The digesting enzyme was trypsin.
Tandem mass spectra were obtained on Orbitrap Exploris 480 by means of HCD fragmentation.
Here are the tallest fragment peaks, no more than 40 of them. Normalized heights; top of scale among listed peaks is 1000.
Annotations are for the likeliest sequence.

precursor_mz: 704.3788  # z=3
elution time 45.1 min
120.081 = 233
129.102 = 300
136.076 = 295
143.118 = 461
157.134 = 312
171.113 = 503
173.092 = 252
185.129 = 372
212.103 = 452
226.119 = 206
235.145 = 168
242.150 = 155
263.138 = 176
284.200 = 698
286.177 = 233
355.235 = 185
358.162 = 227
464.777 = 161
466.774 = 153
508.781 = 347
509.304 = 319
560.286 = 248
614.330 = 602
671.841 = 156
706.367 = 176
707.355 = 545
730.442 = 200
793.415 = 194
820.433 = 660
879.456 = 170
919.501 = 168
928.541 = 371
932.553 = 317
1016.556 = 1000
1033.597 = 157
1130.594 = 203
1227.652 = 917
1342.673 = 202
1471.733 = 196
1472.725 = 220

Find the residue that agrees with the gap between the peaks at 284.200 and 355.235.
The residue mass of alanine (A) is 71.037, which matches the gap of 71.035.

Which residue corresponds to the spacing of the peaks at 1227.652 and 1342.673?
The two peaks differ by 115.021; this matches aspartate (D), residue mass 115.027.

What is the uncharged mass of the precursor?
(m/z − 1.00728) × 3 = 2110.115 Da.

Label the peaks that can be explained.
560.286,y4
707.355,y5 +F
820.433,y6 +L
919.501,y7 +V
1016.556,y8 +P
508.781,y8^2
1130.594,y9 +N
1227.652,y10 +P
614.330,y10^2
1342.673,y11 +D
671.841,y11^2
1471.733,y12 +E
171.113,b2 +GL
284.200,b3 +L
355.235,b4 +A
129.102,y1-18
509.304,b6-18
143.118,a2
157.134,internal LA-28
173.092,internal AT
185.129,internal LA
212.103,internal PN
286.177,internal LAT
358.162,internal IED
120.081,imm(F)
1472.725,y12 iso1

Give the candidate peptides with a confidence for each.
GLLATAIEDPNPVLFFEHK
Posterior probability: 99%